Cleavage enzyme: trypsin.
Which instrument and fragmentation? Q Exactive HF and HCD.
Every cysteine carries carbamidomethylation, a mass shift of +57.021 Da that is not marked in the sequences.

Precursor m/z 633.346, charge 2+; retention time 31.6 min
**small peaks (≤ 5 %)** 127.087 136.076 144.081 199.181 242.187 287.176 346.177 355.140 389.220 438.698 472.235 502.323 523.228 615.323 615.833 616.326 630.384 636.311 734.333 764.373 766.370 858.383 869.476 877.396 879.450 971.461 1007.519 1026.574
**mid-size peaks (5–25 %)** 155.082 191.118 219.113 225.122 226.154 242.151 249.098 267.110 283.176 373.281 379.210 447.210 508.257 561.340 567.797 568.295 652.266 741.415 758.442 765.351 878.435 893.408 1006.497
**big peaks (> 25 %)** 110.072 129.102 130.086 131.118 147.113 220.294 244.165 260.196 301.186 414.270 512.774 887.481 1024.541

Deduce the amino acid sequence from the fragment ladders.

The 2+ precursor ion, m/z 633.346, has neutral mass 1264.677 Da.

y ions, from the C-terminus, starting at water plus a proton (19.018):
y1 147.113: +128.095 = K
y2 260.196: +113.083 = L/I
y3 373.281: +113.085 = L/I
y4 502.323: +129.042 = E
y5 630.384: +128.061 = Q
y6 758.442: +128.058 = Q
y7 887.481: +129.039 = E
y8 1024.541: +137.060 = H
MH+ - last y ion: 241.14 = a gap that fits L/I + Q (order open)

The b ladder begins at 1.007 (a proton) and is read from the N-terminus:
b2 242.151: +241.144 = a gap that fits L/I + Q (order open)
b3 379.210: +137.059 = H
b4 508.257: +129.047 = E
b5 636.311: +128.054 = Q
b6 764.373: +128.062 = Q
b7 893.408: +129.035 = E
b8 1006.497: +113.089 = L/I
What is left from the last b ion to MH+ less water: 241.18 = a gap that fits K + L/I (order open)

Putting the steps together: [gap 241.144]HEQQELLK. This is not a full sequence. L stands for leucine or isoleucine, which have the same mass.

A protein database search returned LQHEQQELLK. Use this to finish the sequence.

Gap 241.144 -> LQ (241.143)
Calculated mass 1264.678 Da; observed 1264.677 Da.

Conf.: confident, 99%
Marked peaks: 110.072 is imm. H; 129.102 is y1-H2O; 130.086 is y1-NH3; 147.113 is y1; 225.122 is b2-NH3; 242.151 is b2; 242.187 is y2-H2O; 249.098 is internal HE-H2O; 260.196 is y2; 267.110 is internal HE; 373.281 is y3; 379.210 is b3; 438.698 is b7-NH3 2+; 447.210 is b7 2+; 502.323 is y4; 508.257 is b4; 512.774 is y8 2+; 523.228 is internal QHEQ; 567.797 is y9-H2O 2+; 568.295 is y9-NH3 2+; 630.384 is y5; 636.311 is b5; 741.415 is y6-NH3; 758.442 is y6; 764.373 is b6; 869.476 is y7-H2O; 887.481 is y7; 893.408 is b7; 1006.497 is b8; 1007.519 is y8-NH3; 1024.541 is y8